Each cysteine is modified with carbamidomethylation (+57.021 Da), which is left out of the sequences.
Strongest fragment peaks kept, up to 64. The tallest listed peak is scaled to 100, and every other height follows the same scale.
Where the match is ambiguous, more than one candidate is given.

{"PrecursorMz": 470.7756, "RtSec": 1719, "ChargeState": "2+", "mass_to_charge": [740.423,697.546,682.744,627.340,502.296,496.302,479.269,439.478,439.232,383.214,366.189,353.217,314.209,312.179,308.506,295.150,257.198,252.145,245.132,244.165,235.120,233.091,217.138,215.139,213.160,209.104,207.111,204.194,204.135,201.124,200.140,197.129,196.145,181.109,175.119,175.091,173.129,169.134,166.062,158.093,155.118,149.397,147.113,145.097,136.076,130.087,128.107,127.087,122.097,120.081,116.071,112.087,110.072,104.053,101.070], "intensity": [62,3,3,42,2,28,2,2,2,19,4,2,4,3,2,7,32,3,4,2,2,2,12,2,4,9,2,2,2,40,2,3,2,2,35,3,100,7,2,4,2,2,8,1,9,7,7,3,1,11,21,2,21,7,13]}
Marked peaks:
175.119 → y1
312.179 → y2
383.214 → y3
496.302 → y4
627.340 → y5
740.423 → y6
201.124 → b2
314.209 → b3
158.093 → y1-NH3
295.150 → y2-NH3
366.189 → y3-NH3
479.269 → y4-NH3
173.129 → a2
181.109 → int. AH-CO
209.104 → int. AH
213.160 → int. VI
217.138 → int. IM-CO
245.132 → int. IM
104.053 → immonium M
110.072 → immonium H
112.087 → immonium R-NH3
Interpretation: TVIMIAHR
Probability: 98%
Modified residues: none | Formula: C41H73N13O10S | Calculated monoisotopic mass: 939.5324 Da | Precursor error: +4.5 ppm | Share of listed intensity explained: 71% | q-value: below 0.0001 | Neutral mass: 939.537 Da

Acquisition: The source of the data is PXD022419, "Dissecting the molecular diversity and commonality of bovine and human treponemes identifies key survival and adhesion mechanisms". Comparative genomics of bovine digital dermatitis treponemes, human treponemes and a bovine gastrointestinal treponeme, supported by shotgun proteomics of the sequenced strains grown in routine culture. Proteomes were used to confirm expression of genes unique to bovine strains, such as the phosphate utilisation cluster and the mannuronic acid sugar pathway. Sample conditions: material: cell pellet. Digestion: trypsin. Instrument | Q Exactive.